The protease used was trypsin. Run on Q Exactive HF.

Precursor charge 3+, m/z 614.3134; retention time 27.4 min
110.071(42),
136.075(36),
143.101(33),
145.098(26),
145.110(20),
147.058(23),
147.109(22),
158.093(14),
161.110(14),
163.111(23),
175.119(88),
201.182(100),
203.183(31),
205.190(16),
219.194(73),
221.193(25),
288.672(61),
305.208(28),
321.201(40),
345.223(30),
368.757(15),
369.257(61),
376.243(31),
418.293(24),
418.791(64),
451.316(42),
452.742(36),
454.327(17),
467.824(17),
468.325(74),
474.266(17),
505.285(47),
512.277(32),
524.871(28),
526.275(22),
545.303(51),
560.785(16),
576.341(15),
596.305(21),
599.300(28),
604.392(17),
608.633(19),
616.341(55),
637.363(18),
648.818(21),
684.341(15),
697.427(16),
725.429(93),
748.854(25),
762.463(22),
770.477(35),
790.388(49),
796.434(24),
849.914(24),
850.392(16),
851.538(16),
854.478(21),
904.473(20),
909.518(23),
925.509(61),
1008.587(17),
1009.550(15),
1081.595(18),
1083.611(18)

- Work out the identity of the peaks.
  175.119 y(1)+ +R, 345.223 y(3)+ +AV, 474.266 y(4)+ +E, 545.303 y(5)+ +A, 616.341 y(6)+ +A, 790.388 y(7)+ +C[+71.0371], 576.341 b(2)+ +[+304.2054]-RD, 288.672 b(2)++, 904.473 b(6)+, 452.742 b(6)++, 526.275 b(7)++ +F, 648.818 b(9)++ +C[+71.0371]A, 684.341 b(10)++ +A, 748.854 b(11)++ +E, 158.093 y(1)-NH3+, 608.633 precursor-NH3+++

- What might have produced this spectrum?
  1) [+304.2054]-RDSPSGFC[+71.0371]AAEAVR - 0.90

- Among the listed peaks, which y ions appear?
  y1, y3, y4, y5, y6 and y7.